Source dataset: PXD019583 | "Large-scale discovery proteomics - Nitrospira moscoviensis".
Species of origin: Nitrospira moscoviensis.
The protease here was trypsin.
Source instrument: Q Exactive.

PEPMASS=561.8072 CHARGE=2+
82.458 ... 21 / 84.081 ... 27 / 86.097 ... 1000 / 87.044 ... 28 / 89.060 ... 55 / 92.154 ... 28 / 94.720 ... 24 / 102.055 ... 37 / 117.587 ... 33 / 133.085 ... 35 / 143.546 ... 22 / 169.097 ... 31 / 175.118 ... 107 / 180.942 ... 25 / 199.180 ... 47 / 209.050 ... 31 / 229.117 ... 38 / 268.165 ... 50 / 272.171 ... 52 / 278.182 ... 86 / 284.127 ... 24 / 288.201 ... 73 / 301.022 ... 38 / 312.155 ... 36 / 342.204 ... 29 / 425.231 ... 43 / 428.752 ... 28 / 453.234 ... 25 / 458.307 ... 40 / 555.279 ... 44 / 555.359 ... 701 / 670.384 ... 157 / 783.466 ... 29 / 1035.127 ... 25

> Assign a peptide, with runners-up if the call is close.
[Gln->pyro-Glu]-QDLIDPAVLR
Conf.: 0.99

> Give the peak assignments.
  175.118 y_1
  288.201 y_2
  458.307 y_4
  555.359 y_5
  278.182 y_5^2
  670.384 y_6
  783.466 y_7
  453.234 b_4
  312.155 a_3
  169.097 internal PA
  229.117 internal DL
  268.165 internal PAV
  86.097 L/I immonium

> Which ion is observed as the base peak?
The ion at m/z 86.097 is L/I immonium, corresponding to the immonium ion of leucine or isoleucine.